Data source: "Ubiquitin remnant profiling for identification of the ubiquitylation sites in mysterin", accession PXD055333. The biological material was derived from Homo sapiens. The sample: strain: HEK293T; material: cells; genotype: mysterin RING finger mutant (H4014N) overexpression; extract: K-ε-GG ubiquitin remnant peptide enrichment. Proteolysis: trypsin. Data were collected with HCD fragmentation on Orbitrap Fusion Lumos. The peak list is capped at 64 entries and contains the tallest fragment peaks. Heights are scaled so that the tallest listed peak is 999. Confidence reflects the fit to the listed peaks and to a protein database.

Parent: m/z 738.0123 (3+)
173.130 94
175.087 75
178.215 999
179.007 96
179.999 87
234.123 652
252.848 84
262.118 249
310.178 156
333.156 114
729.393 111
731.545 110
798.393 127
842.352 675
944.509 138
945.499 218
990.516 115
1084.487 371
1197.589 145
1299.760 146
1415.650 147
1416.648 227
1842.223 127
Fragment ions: 310.178 (y(2)), 842.352 (y(8)), 1084.487 (y(9)), 1415.650 (y(12)), 262.118 (b(2)), 333.156 (b(3)), 234.123 (a(2)), 1416.648 (y(12) isotope)
What it could be:
#1 NFATSLYSMIK(gg)GDTSGDYK [0.90]
Modifications: a diglycine remnant of ubiquitin on K11; Molecular formula: C96H146N24O34S; Mass error: -0.1 ppm; Bonds covered: 6 of 18; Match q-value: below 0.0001; Taxon: Homo sapiens; Measured neutral mass: 2211.015 Da; Residues whose order the peaks leave open: N1-F2, T4-Y7, S8-I10, G12-D17, Y18-K19